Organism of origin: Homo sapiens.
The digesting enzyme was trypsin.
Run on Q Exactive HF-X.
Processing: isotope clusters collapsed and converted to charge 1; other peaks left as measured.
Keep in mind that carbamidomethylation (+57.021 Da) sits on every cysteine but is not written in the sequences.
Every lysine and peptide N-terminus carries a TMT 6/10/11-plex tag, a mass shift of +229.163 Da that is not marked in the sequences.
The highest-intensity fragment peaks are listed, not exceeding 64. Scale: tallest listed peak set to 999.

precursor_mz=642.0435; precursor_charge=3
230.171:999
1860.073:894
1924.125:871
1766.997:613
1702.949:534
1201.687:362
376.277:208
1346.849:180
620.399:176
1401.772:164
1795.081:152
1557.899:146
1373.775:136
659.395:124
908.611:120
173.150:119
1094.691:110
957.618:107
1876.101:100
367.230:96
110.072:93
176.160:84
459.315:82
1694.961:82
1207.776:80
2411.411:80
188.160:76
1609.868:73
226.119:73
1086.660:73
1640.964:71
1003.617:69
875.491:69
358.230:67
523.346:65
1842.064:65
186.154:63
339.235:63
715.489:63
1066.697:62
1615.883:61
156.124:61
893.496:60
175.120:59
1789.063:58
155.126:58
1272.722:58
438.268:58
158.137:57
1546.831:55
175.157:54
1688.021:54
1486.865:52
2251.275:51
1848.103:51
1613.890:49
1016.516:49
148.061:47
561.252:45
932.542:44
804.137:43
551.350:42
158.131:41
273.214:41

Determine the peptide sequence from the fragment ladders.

Precursor: m/z 642.0435; charge: 3+; neutral mass: 1923.109 Da.

From the C-terminus, the y series, with water plus one proton (19.018) as its origin:
y1 148.061: +129.043 = E
y(n) 561.252: +413.191 = an unassigned stretch
y(n) 1016.516: +455.264 = an unassigned stretch
y(n) 1373.775: +357.259 = K(+229.16)
y(n) 1486.865: +113.090 = L/I
y(n) 1557.899: +71.034 = A
MH+ - last y ion: 366.22 = H with the terminal +229.16

The b series is read from the N-terminus and starts from a proton (1.007):
b1 367.230: +366.223 = H with the terminal +229.16
b2 438.268: +71.038 = A
b3 551.350: +113.082 = L/I
b4 908.611: +357.261 = K(+229.16)
b5 1094.691: +186.080 = W
b6 1207.776: +113.085 = L/I

Across the two ladders, b 1207.776 to the complement of y 561.252: 156.10 = R

What the steps support is HALKWLR[413.191 Da]E; they leave the rest open. L is written for L/I.

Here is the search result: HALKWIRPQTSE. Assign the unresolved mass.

The gap of 413.191 is PQTS, calculated 413.191.
The whole peptide comes to 1923.110 Da, against 1923.109 measured.

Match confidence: very strong, 99%
Assigned peaks:
imm. H	110.072
y1	148.061
cleaved tag	230.171
a1	339.235
b1	367.230
b2	438.268
b3	551.350
y5	561.252
b4	908.611
y8	1016.516
a5	1066.697
b5	1094.691
b6	1207.776
b7-NH3	1346.849
y9	1373.775
y10	1486.865
y11	1557.899
prec	1924.125